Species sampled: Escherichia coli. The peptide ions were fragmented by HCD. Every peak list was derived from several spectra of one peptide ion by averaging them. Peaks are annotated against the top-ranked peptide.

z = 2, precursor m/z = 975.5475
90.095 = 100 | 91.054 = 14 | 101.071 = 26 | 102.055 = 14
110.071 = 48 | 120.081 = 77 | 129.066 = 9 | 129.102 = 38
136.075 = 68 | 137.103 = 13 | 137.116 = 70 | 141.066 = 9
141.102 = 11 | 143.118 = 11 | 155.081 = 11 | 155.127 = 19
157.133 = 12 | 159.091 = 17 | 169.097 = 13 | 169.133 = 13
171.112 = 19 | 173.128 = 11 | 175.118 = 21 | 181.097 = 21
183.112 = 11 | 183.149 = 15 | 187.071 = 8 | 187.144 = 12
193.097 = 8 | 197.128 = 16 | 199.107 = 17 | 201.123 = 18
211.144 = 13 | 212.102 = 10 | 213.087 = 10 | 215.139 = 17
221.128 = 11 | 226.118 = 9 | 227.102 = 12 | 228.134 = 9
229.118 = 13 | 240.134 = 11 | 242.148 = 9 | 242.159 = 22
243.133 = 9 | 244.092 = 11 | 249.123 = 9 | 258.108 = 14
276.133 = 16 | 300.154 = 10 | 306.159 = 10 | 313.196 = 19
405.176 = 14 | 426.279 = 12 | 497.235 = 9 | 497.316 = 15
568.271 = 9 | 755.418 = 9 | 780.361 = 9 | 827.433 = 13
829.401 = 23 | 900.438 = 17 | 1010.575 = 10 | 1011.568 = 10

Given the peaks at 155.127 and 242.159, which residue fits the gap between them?
The residue matching the gap of 87.032 is serine (S), residue mass 87.032.

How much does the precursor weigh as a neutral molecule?
1949.080 Da, calculated as (m/z − 1.00728) × 2.

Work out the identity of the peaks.
155.127: y1+, 242.159: y2+, 313.196: y3+, 426.279: y4+, 497.316: y5+, 827.433: y9+, 755.418: b6+, 1010.575: b9+, 137.116: y1-H2O+, 101.071: immonium Q, 102.055: immonium E, 120.081: immonium F, 1011.568: b9+ isotope

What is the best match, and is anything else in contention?
K[+8.0142]TFQEILAALGTGDALASK[+8.0142], confident, 99%

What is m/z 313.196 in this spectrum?
m/z: 313.196 | Ion: y3+ | Description: the last 3 residues (ASK), charge 1+